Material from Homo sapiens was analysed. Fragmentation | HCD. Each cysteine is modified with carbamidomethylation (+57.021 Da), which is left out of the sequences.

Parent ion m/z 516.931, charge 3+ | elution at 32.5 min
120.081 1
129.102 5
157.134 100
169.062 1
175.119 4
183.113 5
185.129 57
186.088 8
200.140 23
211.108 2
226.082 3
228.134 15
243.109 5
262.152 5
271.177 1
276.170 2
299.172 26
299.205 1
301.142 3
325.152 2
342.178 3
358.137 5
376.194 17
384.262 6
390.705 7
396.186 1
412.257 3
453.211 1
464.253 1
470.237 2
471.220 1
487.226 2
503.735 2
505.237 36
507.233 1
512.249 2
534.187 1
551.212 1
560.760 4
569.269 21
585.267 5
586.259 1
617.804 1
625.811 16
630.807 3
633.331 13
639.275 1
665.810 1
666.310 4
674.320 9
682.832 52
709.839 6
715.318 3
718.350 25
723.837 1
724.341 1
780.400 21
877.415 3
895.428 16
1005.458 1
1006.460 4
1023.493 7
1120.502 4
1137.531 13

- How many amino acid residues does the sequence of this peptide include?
  13 residues long.

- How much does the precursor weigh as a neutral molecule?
  Neutral mass: 1547.771 Da; formula: (m/z − 1.00728) × 3.

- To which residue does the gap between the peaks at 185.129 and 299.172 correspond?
  The residue matching the gap of 114.043 is asparagine (N), residue mass 114.043.

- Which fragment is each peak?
  y1+ = 175.119, y2+ = 262.152, y3+ = 376.194, y4+ = 505.237, y5+ = 633.331, y6+ = 780.400, y6++ = 390.705, y7+ = 895.428, y8+ = 1023.493, y8++ = 512.249, y9+ = 1137.531, y9++ = 569.269, y10++ = 625.811, y11++ = 682.832, y12++ = 718.350, b2+ = 185.129, b3+ = 299.172, b4+ = 412.257, y4-H2O+ = 487.226, y7-H2O+ = 877.415, y8-NH3+ = 1006.460, y8-NH3++ = 503.735, y9-NH3+ = 1120.502, y9-NH3++ = 560.760, y11-NH3++ = 674.320, y12-NH3++ = 709.839, a2+ = 157.134, a3+ = 271.177, a4+ = 384.262, internal AN = 186.088, internal NL-CO = 200.140, internal NL = 228.134, internal NQ = 243.109, internal FK = 276.170, internal NLN = 342.178, internal NQD = 358.137, internal NLNQ = 470.237, internal LNQD = 471.220, imm. F = 120.081

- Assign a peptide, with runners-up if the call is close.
  #1 LANLNQDFKENSR (0.99)

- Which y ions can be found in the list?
  y1, y2, y3, y4, y5, y6, y7, y8, y9, y10, y11 and y12.

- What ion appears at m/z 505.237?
  m/z 505.237 corresponds to y4+, i.e. the last 4 residues (ENSR), charge 1+.

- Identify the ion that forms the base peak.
  That peak, m/z 157.134, is a2+: the first 2 residues (LA), charge 1+, minus CO.

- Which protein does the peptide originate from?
  Beta,beta-carotene 15,15'-dioxygenase (BCO1, Q9HAY6), residues 337 to 349.